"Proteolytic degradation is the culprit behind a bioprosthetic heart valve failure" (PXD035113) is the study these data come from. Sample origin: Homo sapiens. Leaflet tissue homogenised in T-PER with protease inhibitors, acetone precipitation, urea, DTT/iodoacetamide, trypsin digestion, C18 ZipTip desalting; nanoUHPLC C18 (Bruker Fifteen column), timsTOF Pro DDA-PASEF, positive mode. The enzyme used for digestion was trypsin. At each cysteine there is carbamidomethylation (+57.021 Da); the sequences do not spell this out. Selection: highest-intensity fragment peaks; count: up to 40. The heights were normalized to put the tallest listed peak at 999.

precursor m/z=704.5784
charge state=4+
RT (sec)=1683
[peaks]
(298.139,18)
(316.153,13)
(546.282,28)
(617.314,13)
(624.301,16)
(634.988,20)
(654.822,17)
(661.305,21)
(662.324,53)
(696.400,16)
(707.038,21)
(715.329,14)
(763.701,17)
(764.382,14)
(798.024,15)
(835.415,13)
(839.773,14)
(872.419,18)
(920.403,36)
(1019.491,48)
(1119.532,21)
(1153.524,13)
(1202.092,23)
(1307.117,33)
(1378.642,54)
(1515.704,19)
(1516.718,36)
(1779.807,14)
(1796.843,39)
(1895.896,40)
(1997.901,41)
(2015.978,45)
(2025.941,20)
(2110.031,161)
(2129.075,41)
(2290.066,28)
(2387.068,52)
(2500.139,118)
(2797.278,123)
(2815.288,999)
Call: DSLLENDRQQTHMLDVMQDHFSR
Confidence: confident, 99%
Mods: none; Monoisotopic mass: 2814.2814 Da; Error: +1.1 ppm; Intensity explained: 67%; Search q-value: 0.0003; Taxon: Homo sapiens; Measured neutral mass: 2814.284 Da; Stretches of unproven order: D1-S2, E5-N6, D7-T11, L14-D15, M17-Q18, H20-R23
Peak identities:
b3-H2O 298.14
b3 316.15
y4 546.28
y10²⁺ 624.30
y5 661.31
y17³⁺ 715.33
y7 920.40
y8 1019.49
y21²⁺ 1307.12
y11 1378.64
y12 1515.70
b15-NH3 1779.81
b15 1796.84
b16 1895.90
y19 2387.07
y20 2500.14
parent 2815.29